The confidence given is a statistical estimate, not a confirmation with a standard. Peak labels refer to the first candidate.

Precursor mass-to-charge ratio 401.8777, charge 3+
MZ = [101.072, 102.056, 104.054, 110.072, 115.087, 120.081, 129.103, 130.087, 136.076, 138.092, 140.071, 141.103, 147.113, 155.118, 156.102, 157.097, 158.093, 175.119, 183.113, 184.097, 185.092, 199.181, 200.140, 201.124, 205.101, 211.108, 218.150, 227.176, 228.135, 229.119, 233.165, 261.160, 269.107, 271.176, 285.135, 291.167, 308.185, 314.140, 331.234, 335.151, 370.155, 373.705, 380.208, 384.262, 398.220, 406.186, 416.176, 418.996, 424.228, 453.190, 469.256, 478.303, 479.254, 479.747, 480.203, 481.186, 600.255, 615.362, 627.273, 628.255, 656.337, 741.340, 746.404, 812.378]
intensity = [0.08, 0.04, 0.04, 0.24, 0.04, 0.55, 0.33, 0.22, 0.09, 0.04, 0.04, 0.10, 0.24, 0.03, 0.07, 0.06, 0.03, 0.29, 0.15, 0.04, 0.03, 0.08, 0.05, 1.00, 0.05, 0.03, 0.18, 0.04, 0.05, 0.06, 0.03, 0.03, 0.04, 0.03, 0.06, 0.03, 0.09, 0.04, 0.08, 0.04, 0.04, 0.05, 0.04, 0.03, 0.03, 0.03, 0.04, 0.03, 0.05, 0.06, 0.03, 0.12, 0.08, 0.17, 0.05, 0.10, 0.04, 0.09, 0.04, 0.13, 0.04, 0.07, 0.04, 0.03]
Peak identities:
Q immonium	101.07
M immonium	104.05
H immonium	110.07
F immonium	120.08
y1-18	129.10
y1-17	130.09
y1	147.11
y2-18	200.14
a2	201.12
b2-18	211.11
y2	218.15
b2	229.12
int. FL-28	233.17
int. FL	261.16
int. MH	269.11
int. HF	285.14
y5^2	308.19
y3	331.23
int. TMH	370.16
y6^2	373.71
int. HFL	398.22
int. MHF	416.18
y7^2	424.23
int. HFLA	469.26
y4	478.30
y8-18^2	479.25
y8-17^2	479.75
y5	615.36
y6	746.40
Proposed sequence: DLQTMHFLAK (0.99)
Elemental formula: C54H86N14O15S; Share of listed intensity explained: 66%; Cleavages seen: 8 of 9; Protein match: Centrosomal protein of 192 kDa (CEP192, Q8TEP8); Organism: Homo sapiens; Neutral mass: 1202.611 Da

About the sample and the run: Species sampled: Homo sapiens. Sample details: material: bladder tissue; method: LC-MS/MS, Q Exactive HF. The peptides result from digestion with trypsin. MS/MS fragmentation: HCD.